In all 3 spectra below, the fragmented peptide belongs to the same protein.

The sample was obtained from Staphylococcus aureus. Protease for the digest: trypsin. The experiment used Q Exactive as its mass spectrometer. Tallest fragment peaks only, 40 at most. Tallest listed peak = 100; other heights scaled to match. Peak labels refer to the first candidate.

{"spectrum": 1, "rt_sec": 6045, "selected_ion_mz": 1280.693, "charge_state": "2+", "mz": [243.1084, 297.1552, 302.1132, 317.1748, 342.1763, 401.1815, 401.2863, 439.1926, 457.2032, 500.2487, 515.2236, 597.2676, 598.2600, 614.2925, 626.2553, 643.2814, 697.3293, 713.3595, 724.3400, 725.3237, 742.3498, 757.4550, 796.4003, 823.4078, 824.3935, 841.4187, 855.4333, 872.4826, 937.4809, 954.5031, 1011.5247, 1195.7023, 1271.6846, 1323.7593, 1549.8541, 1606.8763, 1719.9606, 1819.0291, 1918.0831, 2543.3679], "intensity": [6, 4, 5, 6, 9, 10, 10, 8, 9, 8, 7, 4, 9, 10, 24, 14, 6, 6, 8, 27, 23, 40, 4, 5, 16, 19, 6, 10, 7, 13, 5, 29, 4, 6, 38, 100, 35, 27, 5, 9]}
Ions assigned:
- y3+ +ILR, 401.29
- y7+, 757.46
- y8+ +D, 872.48
- y11+ +PLI, 1195.70
- y12+ +Q, 1323.76
- y14+ +PE, 1549.85
- y15+ +G, 1606.88
- y16+ +I, 1719.96
- y17+ +V, 1819.03
- y18+ +V, 1918.08
- b2+ +QN, 243.11
- b3+ +V, 342.18
- b4+ +D, 457.20
- b5+ +W, 643.28
- b6+ +V, 742.35
- b7+ +V, 841.42
- b8+ +I, 954.50
- b9+ +G, 1011.52
- b4-H2O+, 439.19
- b5-NH3+, 626.26
- b6-H2O+, 724.34
- b6-NH3+, 725.32
- b7-H2O+, 823.41
- b7-NH3+, 824.39
- b8-NH3+, 937.48
- precursor-H2O++, 1271.68
- DW internal, 302.11
- VDW internal, 401.18
- VDWV internal, 500.25
- NVDW internal, 515.22
Call: QNVDWVVIGPEQPLIDGLADILR [99%]

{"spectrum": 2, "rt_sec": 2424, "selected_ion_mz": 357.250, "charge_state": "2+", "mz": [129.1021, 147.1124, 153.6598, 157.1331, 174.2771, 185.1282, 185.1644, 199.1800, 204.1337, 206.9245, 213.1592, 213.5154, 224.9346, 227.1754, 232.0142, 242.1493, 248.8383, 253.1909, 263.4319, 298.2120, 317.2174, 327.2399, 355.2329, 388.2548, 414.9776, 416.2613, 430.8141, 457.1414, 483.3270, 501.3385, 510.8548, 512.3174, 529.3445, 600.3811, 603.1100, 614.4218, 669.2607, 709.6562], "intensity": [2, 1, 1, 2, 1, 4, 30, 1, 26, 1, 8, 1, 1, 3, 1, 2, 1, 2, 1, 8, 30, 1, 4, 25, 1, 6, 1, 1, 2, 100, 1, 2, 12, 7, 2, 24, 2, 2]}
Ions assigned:
- y1+ +K, 147.11
- y2+ +G, 204.13
- y3+ +I, 317.22
- y4+ +A, 388.25
- y5+ +L, 501.34
- y6+ +I, 614.42
- b2+ +VI, 213.16
- y1-H2O+, 129.10
- a2+, 185.16
- LA-CO internal, 157.13
- LA internal, 185.13
- IL-CO internal, 199.18
- IL internal, 227.18
- AIG internal, 242.15
- ILA internal, 298.21
- LAIG internal, 355.23
Call: VILAIGK [99%]

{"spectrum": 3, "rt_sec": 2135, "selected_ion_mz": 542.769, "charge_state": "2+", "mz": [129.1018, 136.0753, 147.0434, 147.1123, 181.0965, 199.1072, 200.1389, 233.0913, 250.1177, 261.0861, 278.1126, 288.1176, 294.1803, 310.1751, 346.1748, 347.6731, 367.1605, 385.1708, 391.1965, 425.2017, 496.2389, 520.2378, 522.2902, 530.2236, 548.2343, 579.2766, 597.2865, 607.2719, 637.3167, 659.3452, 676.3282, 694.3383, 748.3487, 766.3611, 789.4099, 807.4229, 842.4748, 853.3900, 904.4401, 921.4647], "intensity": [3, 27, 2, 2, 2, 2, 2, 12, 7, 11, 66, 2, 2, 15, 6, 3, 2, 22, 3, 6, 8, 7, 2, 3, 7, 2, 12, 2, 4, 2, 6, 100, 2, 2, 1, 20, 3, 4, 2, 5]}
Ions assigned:
- y1+ +K, 147.11
- y2+ +Y, 310.18
- y3+ +D, 425.20
- y4+ +A, 496.24
- y5+ +T, 597.29
- y6+ +P, 694.34
- y6++, 347.67
- y7+ +I, 807.42
- y8+ +N, 921.46
- b2+ +YN, 278.11
- b3+ +I, 391.20
- y1-H2O+, 129.10
- y5-H2O+, 579.28
- y6-H2O+, 676.33
- y7-H2O+, 789.41
- y8-NH3+, 904.44
- b2-NH3+, 261.09
- a2+, 250.12
- PT-H2O internal, 181.10
- PT internal, 199.11
- TAD internal, 288.12
- PTAD internal, 385.17
- PTADY internal, 548.23
- imm Y, 136.08
Call: YNIPTADYK [99%]

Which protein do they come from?
Phosphoribosylamine--glycine ligase (purD, P65895).

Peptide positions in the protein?
QNVDWVVIGPEQPLIDGLADILR (62-84), YNIPTADYK (114-122), VILAIGK (372-378).

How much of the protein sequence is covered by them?
The peptides cover 39 of the 415 residues, i.e. 9%.